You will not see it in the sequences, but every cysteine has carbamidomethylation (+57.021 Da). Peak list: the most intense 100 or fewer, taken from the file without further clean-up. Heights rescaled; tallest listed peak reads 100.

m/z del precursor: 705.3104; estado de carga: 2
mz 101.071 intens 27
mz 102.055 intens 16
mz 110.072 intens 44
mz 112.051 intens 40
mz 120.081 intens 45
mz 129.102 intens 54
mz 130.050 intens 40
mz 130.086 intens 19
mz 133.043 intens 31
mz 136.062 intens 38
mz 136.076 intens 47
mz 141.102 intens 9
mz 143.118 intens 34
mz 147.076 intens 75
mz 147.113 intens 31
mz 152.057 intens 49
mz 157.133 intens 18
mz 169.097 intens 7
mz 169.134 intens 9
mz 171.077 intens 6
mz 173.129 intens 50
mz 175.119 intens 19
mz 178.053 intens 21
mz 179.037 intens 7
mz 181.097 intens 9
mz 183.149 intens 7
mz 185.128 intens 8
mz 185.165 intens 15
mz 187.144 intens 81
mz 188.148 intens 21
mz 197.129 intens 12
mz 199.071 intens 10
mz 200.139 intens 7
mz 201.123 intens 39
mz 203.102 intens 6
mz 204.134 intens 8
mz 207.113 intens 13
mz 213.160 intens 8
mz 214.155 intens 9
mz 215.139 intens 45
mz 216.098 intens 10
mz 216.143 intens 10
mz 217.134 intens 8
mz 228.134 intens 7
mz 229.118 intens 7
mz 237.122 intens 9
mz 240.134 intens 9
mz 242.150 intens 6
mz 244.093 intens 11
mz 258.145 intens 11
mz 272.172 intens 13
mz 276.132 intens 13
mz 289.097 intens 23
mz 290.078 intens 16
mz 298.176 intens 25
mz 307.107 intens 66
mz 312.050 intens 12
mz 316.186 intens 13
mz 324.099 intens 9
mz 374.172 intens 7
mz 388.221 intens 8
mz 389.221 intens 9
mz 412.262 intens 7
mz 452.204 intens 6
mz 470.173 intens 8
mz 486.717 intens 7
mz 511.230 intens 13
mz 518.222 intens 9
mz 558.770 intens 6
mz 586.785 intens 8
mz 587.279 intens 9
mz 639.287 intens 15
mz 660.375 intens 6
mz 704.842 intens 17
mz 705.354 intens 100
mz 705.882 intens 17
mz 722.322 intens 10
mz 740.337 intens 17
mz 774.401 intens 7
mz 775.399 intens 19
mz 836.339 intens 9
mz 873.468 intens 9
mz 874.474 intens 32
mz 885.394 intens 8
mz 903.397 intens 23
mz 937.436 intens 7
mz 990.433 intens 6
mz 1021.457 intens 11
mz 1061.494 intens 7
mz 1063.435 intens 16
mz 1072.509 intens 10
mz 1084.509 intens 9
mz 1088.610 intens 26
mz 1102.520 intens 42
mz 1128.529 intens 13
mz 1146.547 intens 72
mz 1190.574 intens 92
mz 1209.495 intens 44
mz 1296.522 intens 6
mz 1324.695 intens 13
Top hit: ISPFEHQTYCQ
Estimated confidence: 99%
Calculated monoisotopic mass: 1408.6082 Da
Share of listed intensity explained: 32%
Cleavages seen: 7 of 10
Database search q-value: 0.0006
Fragment ions: 147.076 y1; 307.107 y2; 470.173 y3; 836.339 y6; 1209.495 y9; 1296.522 y10; 201.123 b2; 298.176 b3; 130.050 y1-NH3; 289.097 y2-H2O; 290.078 y2-NH3; 173.129 a2; 374.172 PFE internal; 511.230 PFEH internal; 639.287 PFEHQ internal; 740.337 PFEHQT internal; 101.071 imm. Q; 102.055 imm. E; 110.072 imm. H; 120.081 imm. F; 133.043 imm. C(cam); 136.076 imm. Y

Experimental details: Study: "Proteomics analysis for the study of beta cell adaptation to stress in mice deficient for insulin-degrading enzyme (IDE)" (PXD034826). Source organism: Mus musculus. The sample: strain: NOD; material: pancreatic islets. Protein digestion was performed with trypsin. Note that the instrument was timsTOF. Fragments with a clear isotope pattern were recalculated as singly charged ions.